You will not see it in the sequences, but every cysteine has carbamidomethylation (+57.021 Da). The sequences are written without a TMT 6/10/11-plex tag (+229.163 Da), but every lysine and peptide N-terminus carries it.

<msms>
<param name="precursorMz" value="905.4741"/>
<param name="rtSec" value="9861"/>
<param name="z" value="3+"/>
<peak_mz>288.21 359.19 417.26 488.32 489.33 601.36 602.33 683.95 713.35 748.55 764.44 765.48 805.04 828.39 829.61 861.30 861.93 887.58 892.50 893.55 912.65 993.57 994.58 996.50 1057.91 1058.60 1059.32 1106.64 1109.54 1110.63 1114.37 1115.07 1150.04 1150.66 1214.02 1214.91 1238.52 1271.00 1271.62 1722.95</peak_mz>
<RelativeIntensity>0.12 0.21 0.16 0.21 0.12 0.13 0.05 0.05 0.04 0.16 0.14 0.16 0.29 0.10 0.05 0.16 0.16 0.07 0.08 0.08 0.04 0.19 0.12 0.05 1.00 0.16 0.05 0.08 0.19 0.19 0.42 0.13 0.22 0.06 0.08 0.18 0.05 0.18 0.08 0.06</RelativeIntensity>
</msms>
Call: EPGEADPAIQEELITQYLAELR [high]
Molecular formula: C117[13C]4H193N28[15N]O41 | Error: -0.3 ppm | Share of listed intensity explained: 73% | Bonds covered: 16 of 21
Peak assignments: 288.21: y2, 417.26: y3, 488.32: y4, 601.36: y5, 764.44: y6, 892.50: y7, 993.57: y8, 1106.64: y9, 359.19: b1, 713.35: b5, 828.39: b6, 996.50: b8, 1109.54: b9, 683.95: b11²⁺, 748.55: b12²⁺, 805.04: b13²⁺, 861.93: b14²⁺, 1057.91: b17²⁺, 1114.37: b18²⁺, 1150.04: b19²⁺, 1214.02: b20²⁺, 1271.00: b21²⁺, 602.33: y5 iso1, 994.58: y8 iso1

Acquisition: This one is from Homo sapiens. Experimental condition: strain: SH-SY5Y; material: cell lysate; extract: streptavidin enrichment of probe-labelled proteins. The sample was digested using trypsin. The measurements used Orbitrap Fusion Lumos as the mass spectrometer and CID for fragmentation. Fragment m/z values are accurate only to about 0.5.